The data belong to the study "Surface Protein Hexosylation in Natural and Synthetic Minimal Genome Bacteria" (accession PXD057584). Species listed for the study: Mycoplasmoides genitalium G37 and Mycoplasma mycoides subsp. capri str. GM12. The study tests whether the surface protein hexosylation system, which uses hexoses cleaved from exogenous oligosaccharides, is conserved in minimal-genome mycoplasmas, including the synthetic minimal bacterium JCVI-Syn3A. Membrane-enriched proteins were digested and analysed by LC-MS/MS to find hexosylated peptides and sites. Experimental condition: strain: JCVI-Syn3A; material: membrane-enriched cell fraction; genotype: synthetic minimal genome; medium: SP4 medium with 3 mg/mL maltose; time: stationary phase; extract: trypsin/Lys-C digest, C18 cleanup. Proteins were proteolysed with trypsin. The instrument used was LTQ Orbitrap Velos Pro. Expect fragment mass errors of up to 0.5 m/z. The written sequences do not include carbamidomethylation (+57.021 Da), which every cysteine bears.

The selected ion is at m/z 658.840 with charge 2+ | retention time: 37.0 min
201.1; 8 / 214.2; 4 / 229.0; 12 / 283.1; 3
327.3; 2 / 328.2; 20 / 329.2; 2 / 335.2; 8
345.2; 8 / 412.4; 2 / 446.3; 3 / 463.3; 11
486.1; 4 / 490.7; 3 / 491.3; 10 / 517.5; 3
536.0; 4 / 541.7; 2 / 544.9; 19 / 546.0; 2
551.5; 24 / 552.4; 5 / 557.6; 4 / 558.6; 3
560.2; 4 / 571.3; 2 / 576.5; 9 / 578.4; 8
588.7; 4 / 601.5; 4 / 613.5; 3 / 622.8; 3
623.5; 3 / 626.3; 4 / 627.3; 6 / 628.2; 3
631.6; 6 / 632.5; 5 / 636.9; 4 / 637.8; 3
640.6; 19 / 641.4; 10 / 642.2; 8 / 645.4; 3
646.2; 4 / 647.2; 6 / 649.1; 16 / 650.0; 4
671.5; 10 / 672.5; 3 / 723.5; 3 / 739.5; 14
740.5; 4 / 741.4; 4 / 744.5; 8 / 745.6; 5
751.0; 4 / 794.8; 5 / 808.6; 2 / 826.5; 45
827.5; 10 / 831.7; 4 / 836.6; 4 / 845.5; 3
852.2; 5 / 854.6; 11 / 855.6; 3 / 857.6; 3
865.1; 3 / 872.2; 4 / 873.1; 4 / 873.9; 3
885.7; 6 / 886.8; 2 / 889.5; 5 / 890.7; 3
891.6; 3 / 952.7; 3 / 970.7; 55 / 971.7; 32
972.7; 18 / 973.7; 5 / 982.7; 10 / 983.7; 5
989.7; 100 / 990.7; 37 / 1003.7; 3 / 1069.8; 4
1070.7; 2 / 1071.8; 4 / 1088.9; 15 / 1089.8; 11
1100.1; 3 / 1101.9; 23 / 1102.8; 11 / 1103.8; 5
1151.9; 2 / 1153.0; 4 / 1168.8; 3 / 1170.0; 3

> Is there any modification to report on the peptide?
No, there is none to report.

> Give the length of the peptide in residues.
Residues: 11.

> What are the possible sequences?
DLVYSYLQSTK
Match confidence: 0.99

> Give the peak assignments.
989.7: y8
826.5: y7
990.7: y8 isotope
328.2: b3
544.9: y9^2+
1088.9: y9
739.5: y6
229.0: b2
1089.8: y9 isotope
854.6: b7
463.3: y4
827.5: y7 isotope
982.7: b8
491.3: b4
576.5: y5
578.4: b5
335.2: y3
983.7: b8 isotope
740.5: y6 isotope
855.6: b7 isotope
446.3: y4-NH3

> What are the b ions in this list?
b2, b3, b4, b5, b7 and b8.